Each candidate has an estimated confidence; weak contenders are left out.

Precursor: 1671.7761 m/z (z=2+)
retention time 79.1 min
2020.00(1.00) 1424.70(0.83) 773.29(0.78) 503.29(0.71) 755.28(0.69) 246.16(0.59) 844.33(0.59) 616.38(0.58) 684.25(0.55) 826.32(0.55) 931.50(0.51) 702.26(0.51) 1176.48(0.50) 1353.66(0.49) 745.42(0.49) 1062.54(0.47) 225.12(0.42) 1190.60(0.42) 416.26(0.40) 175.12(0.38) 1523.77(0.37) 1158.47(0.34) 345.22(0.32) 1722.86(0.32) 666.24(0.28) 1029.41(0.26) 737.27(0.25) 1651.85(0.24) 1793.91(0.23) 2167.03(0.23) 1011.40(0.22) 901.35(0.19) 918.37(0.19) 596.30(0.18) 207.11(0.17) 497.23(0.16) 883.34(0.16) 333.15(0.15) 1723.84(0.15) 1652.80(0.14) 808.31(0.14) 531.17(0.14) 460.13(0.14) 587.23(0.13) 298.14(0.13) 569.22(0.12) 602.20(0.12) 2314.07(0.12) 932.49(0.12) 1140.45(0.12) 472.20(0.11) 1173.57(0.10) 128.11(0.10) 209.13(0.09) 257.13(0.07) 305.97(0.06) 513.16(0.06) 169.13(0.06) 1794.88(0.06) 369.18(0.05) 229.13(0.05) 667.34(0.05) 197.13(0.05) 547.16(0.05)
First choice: (+42.01)-LSGGDDDAAGQFFPEAAQVAYQMWELSAVAR - fairly confident
Chemical formula: C148H216N38O49S | Protein match: Annexin A6 (ANXA6, P08133) | Observed mass: 3341.538 Da | Order taken from the database: L1-D5, P14-E15, A17-Q18
Identified fragments:
2020.00  y18
1424.70  y12
773.29  b8
503.29  y5
755.28  b8-H2O
246.16  y2
844.33  b9
616.38  y6
684.25  b7-H2O
826.32  b9-H2O
931.50  y8
702.26  b7
1176.48  b12
1353.66  y11
745.42  y7
1062.54  y9
225.12  b2-H2O
1190.60  y10
416.26  y4
175.12  y1
1523.77  y13
1158.47  b12-H2O
345.22  y3
1722.86  y15
1029.41  b11
1793.91  y16
1011.40  b11-H2O
901.35  b10
596.30  int. PEAAQV
497.23  int. PEAAQ
883.34  b10-H2O
333.15  int. GQF
587.23  b6
298.14  int. PEA
569.22  b6-H2O
472.20  b5
1173.57  y10-NH3
128.11  a1
257.13  int. AGQ
369.18  int. PEAA
229.13  y2-NH3

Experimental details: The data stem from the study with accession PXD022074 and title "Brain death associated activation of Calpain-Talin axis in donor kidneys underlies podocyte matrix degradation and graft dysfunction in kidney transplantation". The sample comes from Homo sapiens. Conditions of this sample: run type: fraction series; material: kidney cortex biopsy, pooled; fraction: gel slice 10. The enzyme used for digestion was trypsin. The measurements were made on Q Exactive HF.